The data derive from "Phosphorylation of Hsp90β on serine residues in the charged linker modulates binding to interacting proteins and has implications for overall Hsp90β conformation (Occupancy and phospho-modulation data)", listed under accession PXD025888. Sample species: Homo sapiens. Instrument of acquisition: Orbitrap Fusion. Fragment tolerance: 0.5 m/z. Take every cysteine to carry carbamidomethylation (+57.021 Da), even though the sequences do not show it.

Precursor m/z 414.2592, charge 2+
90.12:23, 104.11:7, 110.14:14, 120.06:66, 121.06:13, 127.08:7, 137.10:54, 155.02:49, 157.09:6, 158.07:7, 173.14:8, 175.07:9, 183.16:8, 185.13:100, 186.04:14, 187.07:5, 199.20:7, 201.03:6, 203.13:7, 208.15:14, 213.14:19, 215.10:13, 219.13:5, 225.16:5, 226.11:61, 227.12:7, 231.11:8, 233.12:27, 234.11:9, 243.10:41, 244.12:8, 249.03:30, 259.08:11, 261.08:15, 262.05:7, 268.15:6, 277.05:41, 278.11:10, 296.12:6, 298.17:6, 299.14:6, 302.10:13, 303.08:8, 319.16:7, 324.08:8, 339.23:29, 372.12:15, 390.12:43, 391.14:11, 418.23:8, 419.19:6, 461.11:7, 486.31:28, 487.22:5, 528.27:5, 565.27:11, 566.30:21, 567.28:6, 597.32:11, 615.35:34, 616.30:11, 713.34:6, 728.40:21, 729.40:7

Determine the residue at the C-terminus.
K, lysine.

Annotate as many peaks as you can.
155.02  y1 +K[Label:13C(6)15N(2)]
226.11  y2 +A
339.23  y3 +L
486.31  y4 +F
615.35  y5 +E
728.40  y6 +L
213.14  b2 +VL
137.10  y1-18
208.15  y2-18
597.32  y5-18
324.08  b3-18
185.13  a2
120.06  imm. F
487.22  y4 13C
616.30  y5 13C
729.40  y6 13C

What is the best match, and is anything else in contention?
1) VLEFLAK[Label:13C(6)15N(2)] (confidence 0.99)

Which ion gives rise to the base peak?
m/z 185.13 is a2: the first 2 residues (VL), charge 1+, minus CO.

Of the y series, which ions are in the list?
y1, y2, y3, y4, y5 and y6.

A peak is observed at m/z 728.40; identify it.
The peak at m/z 728.40 is y6: the last 6 residues (LEFLAK), charge 1+.

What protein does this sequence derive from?
Melanoma-associated antigen C2 (MAGEC2, Q9UBF1), residues 314 to 320 (not unique: other genes encoding it, 4).